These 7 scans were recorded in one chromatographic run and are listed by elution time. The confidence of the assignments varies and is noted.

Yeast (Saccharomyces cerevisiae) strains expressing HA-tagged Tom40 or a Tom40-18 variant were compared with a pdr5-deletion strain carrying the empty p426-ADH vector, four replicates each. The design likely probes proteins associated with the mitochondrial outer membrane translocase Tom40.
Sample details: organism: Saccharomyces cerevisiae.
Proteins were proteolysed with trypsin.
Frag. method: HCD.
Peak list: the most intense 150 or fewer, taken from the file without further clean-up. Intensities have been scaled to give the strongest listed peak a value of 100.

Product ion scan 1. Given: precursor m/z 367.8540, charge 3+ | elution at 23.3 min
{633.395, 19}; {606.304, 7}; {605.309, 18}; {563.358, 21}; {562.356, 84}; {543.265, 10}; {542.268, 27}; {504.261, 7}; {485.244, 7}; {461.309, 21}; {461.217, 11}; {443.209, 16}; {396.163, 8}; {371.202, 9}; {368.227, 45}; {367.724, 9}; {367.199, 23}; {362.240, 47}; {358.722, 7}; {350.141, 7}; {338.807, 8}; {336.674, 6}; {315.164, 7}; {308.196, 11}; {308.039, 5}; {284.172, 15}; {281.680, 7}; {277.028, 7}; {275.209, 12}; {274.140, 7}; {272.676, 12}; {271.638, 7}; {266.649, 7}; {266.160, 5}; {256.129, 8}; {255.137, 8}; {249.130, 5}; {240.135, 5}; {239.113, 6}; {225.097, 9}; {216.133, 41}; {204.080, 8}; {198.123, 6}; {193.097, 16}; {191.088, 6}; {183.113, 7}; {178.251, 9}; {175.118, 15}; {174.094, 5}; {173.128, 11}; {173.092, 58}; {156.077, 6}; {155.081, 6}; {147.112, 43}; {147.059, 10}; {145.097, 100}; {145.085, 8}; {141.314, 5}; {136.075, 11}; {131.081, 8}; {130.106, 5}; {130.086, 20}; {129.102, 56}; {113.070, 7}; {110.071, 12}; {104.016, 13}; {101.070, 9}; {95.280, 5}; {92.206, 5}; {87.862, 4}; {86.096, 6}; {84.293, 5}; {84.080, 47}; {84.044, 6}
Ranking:
* C[+71.0371]KGTVGNSHK (high)
Labelled peaks:
ion	m/z
y1-H2O	129.102
immonium K-NH3	84.080
y1	147.112
y5	542.268
y1-NH3	130.086
b4-H2O	443.209
y2	284.172
immonium H	110.071
b4	461.217
b5-NH3	543.265
a1	147.059
y3	371.202
y5++	271.638
y4	485.244
y1-H2O 13C	130.106
y2-H2O	266.160

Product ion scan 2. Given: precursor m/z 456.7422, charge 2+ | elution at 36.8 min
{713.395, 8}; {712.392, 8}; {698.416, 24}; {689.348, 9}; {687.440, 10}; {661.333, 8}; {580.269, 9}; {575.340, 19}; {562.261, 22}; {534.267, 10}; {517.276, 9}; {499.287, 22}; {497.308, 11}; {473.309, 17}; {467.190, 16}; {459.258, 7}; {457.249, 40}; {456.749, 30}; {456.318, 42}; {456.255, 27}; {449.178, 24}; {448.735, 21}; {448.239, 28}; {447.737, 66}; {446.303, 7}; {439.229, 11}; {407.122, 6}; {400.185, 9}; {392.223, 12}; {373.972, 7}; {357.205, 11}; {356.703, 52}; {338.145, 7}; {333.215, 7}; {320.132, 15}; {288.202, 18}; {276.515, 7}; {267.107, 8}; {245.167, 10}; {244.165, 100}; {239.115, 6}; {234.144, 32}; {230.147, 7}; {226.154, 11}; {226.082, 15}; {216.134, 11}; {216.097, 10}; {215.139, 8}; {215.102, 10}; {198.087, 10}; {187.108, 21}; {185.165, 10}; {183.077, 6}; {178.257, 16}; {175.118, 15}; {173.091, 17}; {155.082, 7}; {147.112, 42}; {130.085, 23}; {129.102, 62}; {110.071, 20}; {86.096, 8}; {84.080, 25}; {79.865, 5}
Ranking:
* EAHEIVSK (very high)
Monoisotopic mass: 911.4712 Da
Residues whose order the peaks leave open: none
Labelled peaks:
ion	m/z
prec-H2O++	447.737
y1-H2O	129.102
y6++	356.703
y1	147.112
y2	234.144
prec-H2O++ 13C	448.239
immonium K-NH3	84.080
b4-H2O	449.178
y1-NH3	130.085
b5-H2O	562.261
VS internal	187.108
immonium H	110.071
y5	575.340
a2	173.091
b4	467.190
b3-H2O	320.132
y7++	392.223
y6++ 13C	357.205
y2-H2O	216.134
b5	580.269
y4-NH3++	215.139
b6-H2O	661.333
immonium L/I	86.096
HE internal	267.107
y6	712.392
y4	446.303
y3	333.215
b3	338.145
b2-H2O	183.077
HE-CO internal	239.115

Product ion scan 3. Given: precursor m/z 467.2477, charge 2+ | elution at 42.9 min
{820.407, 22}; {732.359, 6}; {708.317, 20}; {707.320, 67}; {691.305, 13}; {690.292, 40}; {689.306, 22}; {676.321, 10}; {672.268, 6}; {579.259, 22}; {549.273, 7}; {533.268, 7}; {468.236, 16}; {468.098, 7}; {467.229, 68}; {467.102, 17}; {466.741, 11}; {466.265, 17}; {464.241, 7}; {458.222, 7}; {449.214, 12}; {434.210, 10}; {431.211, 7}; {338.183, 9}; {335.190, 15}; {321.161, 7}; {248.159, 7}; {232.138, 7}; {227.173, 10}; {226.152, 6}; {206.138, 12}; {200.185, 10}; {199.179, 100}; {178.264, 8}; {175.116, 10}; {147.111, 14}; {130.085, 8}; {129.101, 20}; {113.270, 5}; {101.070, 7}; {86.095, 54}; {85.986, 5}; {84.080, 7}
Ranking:
* LIQDESTK (very high)
Monoisotopic mass: 932.4815 Da
Residues whose order the peaks leave open: none
Labelled peaks:
ion	m/z
a2	199.179
y6	707.320
immonium L/I	86.095
y6-NH3	690.292
y5	579.259
y7	820.407
y6-H2O	689.306
y6 13C	708.317
y1-H2O	129.101
y3	335.190
y1	147.111
b2	227.173
a2 13C	200.185
y1-NH3	130.085
y2	248.159
y4	464.241
immonium K-NH3	84.080
immonium Q	101.070

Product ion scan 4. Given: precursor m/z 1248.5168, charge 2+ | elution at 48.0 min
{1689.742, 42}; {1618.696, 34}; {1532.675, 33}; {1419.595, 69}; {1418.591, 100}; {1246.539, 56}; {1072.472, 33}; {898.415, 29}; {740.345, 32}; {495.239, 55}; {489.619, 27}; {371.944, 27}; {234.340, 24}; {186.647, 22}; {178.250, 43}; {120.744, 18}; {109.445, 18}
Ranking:
* SSC[+71.0371]SEQNASLGDSSSSASSSASSSSK (high)
Labelled peaks:
ion	m/z
y16	1418.591
y16 13C	1419.595
y14	1246.539
y5	495.239
y19	1689.742
y18	1618.696
y12	1072.472
y8	740.345
y10	898.415

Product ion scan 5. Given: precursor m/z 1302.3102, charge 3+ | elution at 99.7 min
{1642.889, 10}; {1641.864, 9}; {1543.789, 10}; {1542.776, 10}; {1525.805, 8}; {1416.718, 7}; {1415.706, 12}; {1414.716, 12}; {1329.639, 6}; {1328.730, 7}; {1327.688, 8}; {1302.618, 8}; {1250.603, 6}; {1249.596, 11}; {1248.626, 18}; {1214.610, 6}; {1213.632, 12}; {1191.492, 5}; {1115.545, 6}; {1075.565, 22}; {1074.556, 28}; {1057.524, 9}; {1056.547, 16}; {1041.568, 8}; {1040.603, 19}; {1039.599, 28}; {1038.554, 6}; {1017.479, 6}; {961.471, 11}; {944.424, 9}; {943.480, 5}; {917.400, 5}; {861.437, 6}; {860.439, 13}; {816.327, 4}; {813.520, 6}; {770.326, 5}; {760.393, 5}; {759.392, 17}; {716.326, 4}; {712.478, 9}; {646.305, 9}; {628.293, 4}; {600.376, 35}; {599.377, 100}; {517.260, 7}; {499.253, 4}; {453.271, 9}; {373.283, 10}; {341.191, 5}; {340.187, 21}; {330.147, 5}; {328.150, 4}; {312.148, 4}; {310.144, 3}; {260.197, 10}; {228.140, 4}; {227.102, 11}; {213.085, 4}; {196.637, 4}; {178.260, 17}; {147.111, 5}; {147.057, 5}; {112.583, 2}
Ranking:
* KSDSVEITTIC[+71.0371]PDVENSQFVVQSNC[+71.0371]PETIPEILK (high)
Labelled peaks:
ion	m/z
y5	599.377
y5 13C	600.376
b10	1074.556
y9	1039.599
b10 13C	1075.565
IPE internal	340.187
y9 13C	1040.603
b11	1248.626
b7	759.392
b10-H2O	1056.547
b8	860.439
y12	1414.716
y10	1213.632
b9	961.471
PE internal	227.102
y3	373.283
y13 13C	1543.789
y2	260.197
y13	1542.776
IPEI internal	453.271
y14	1641.864
b10-NH3	1057.524
b6	646.305
y11	1327.688
b5	517.260
y21-NH3++	1214.610
b8 13C	861.437
y7	813.520
y1	147.111
b9-H2O	943.480
IPE internal 13C	341.191
b7 13C	760.393
b6-H2O	628.293
b5-H2O	499.253
PET internal	328.150
PD internal	213.085

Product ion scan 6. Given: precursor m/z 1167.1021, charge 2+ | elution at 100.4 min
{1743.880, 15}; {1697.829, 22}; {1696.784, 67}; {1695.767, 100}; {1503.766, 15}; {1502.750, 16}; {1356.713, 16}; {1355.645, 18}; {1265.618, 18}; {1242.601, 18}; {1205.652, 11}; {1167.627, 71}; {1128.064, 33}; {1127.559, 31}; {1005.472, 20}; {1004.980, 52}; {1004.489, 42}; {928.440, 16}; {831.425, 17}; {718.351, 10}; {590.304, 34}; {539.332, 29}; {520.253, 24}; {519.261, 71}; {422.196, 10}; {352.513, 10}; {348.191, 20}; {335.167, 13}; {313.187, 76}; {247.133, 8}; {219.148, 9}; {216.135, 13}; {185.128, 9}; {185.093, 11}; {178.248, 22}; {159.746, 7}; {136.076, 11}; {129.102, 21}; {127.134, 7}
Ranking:
* AIYIDQSHSLNLFLQAPSMGK (high)
Monoisotopic mass: 2332.1886 Da
Residues whose order the peaks leave open: A1-I2, I4-H8, S9-L10, L12-F13, M19-K21
Labelled peaks:
ion	m/z
LQA internal	313.187
y5	519.261
y6	590.304
y1-H2O	129.102
b3	348.191
b11	1242.601
y8	831.425
b8	928.440
b13	1502.750
b15	1743.880
b13 13C	1503.766
y3	335.167
y11	1205.652
immonium Y	136.076
y7	718.351
y4	422.196
b2	185.128

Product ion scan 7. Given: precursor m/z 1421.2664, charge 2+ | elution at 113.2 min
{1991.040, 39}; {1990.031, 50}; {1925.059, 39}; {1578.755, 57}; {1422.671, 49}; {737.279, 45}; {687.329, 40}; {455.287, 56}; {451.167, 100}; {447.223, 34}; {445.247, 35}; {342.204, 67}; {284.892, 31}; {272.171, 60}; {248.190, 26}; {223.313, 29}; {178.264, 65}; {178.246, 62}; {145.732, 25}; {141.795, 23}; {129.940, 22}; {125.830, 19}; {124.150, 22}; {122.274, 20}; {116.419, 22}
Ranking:
* DLLLLDVAPLSLGVGM[Oxidation]QGDMFGIVVPR (very low)
* DLLLLDVAPLSLGVGMQGDM[Oxidation]FGIVVPR (very low)
The fragments leave the site open.
Labelled peaks (best match):
ion	m/z
GDMF internal	451.167
b3	342.204
y2	272.171
y15	1578.755
b4	455.287
b20-CH4SO	1991.040